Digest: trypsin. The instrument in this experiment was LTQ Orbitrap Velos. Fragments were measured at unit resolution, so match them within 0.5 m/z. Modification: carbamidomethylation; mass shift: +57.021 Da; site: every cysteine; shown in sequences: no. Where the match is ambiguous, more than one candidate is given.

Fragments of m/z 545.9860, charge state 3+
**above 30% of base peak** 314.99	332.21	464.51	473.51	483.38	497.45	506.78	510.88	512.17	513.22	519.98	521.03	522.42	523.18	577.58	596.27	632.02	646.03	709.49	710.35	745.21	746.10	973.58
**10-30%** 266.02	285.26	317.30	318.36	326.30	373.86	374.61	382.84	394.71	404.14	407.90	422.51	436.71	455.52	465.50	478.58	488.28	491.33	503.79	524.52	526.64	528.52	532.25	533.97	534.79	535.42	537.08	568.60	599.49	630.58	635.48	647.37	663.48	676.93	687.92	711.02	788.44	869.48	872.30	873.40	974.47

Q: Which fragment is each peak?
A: 483.38 is y4 | 596.27 is y5 +I | 709.49 is y6 +L | 436.71 is y7^2+ +Y | 973.58 is y8 +T | 285.26 is b2 +RK | 663.48 is b5 +HQI | 332.21 is b5^2+ | 382.84 is b6^2+ +T | 464.51 is b7^2+ +Y | 521.03 is b8^2+ +L | 577.58 is b9^2+ +I | 646.03 is b10^2+ +H | 497.45 is b12^3+ +QA | 455.52 is b7-H2O^2+ | 568.60 is b9-H2O^2+ | 710.35 is y6 isotope | 974.47 is y8 isotope

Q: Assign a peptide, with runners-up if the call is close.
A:
- RKHQITYLIHQAK [firm]

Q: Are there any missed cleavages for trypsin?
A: Missed cleavage count: 2; located after R1 and K2.

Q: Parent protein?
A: Proline-rich protein PRCC (PRCC, Q92733), residues 453 to 465.

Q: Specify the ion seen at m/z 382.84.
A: m/z 382.84 = b6^2+; the first 6 residues (RKHQIT), charge 2+.

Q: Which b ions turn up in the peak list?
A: b2, b5, b6, b7, b8, b9, b10 and b12.